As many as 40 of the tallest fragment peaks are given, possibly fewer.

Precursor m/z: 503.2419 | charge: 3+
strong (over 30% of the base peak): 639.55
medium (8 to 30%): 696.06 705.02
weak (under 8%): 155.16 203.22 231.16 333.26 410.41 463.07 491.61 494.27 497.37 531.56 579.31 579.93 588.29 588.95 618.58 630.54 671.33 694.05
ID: VMTDLEDKNEWK (near certain)
Elemental formula: C65H102N16O23S
Precursor error: +0.9 ppm
Bond coverage: 5 of 11
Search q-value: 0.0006
Taxon: Homo sapiens
Peptide ends: one end was not made by the enzyme
Residues the ladder does not order: T3-D4, L5-E6, D7-E10, W11-K12
Explained peaks: 203.22 (a2), 231.16 (b2), 333.26 (y2), 410.41 (y6²⁺), 497.37 (prec-H2O³⁺), 531.56 (y8²⁺), 579.31 (b10-H2O²⁺), 639.55 (y10²⁺), 696.06 (y11-H2O²⁺), 705.02 (y11²⁺)

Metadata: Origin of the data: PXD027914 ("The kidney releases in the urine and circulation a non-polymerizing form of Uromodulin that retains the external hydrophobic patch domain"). Source organism: Homo sapiens. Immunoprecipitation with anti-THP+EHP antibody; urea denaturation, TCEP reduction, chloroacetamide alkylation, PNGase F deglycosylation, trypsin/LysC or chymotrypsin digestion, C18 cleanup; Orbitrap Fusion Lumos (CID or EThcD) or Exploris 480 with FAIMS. Conditions of this sample: method: Orbitrap Fusion Lumos, trypsin digest, CID. Proteolytic enzyme: trypsin. How were the ions fragmented? By CID. The fragment scans are low resolution (about ±0.5 m/z).